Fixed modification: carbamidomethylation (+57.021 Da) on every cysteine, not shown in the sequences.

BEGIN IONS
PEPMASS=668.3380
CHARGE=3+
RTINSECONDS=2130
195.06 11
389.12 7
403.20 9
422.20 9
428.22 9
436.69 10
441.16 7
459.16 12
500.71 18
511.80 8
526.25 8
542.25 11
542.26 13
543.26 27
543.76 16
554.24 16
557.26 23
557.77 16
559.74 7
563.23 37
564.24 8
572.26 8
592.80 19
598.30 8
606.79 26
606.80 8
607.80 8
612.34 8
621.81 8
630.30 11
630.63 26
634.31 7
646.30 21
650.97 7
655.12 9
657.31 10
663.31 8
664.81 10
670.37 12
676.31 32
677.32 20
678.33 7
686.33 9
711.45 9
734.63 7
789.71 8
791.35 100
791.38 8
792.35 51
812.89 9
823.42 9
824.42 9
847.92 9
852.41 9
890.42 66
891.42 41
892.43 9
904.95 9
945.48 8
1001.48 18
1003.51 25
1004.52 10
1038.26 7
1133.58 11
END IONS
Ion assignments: {"y3 +LDR": 403.20, "y4 +C": 563.23, "y5 +L": 676.31, "y6 +D": 791.35, "y7 +V": 890.42, "y8 +I": 1003.51, "y13++": 823.42, "y14++ +Y": 904.95, "b2 +GH": 195.06, "b4 +YT": 459.16, "b5 +I": 572.26, "b8++ +GK[+114.0429]E": 500.71, "b9++ +I": 557.26, "b10++ +V": 606.79, "b11++ +D": 664.81, "b4-H2O": 441.16, "b5-H2O": 554.24, "y4 isotope": 564.24, "y7 isotope": 891.42, "y8 isotope": 1004.52}
Peptide call: GHYTIGK[+114.0429]EIVDLCLDR
Estimated probability: 99%
PTMs: a diglycine remnant of ubiquitin on K7 | Elemental formula: C86H139N25O28S | Calculated monoisotopic mass: 2001.9942 Da | Intensity explained: 48% | Measured neutral mass: 2001.992 Da | Order taken from the database: G1-H2, G6-E8, L14-R16

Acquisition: The sample derives from Euglena gracilis. Experimental condition: strain: NIES-48; material: cells; treatment: anaerobic (sealed, dark, no shaking, 2 days); medium: nitrogen-free modified Cramer-Myers medium pH 3.5; extract: K-epsilon-GG ubiquitin remnant peptide enrichment; method: timsTOF HT, 60 min gradient, DDA. For digestion, trypsin was used. Fragment tolerance: 0.5 m/z.